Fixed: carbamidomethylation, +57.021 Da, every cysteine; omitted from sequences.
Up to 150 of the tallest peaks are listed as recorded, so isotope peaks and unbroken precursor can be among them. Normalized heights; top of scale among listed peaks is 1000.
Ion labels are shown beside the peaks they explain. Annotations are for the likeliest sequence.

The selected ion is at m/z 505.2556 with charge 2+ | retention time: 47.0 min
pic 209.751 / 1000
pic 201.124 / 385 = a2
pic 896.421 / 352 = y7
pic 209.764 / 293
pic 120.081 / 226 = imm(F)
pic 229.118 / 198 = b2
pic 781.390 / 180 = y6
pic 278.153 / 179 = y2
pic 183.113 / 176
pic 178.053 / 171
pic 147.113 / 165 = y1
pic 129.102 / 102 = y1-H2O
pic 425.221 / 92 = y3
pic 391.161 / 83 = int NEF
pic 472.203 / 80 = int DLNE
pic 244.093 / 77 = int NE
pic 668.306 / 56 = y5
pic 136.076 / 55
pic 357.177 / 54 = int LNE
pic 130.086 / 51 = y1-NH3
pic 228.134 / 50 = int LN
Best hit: IDLNEFMK
Match confidence: 0.99
Elemental formula: C45H72N10O14S
Intensity explained: 58%
Bonds covered: 6 of 7
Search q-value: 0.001
Residues whose order the peaks leave open: N4-E5

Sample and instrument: The biological source of the sample is Macrostomum lignano. Sample details: strain: DV1; material: tail tissue; extract: deglycosylated. enzyme=trypsin. The instrument was Q Exactive, and the fragmentation method was HCD.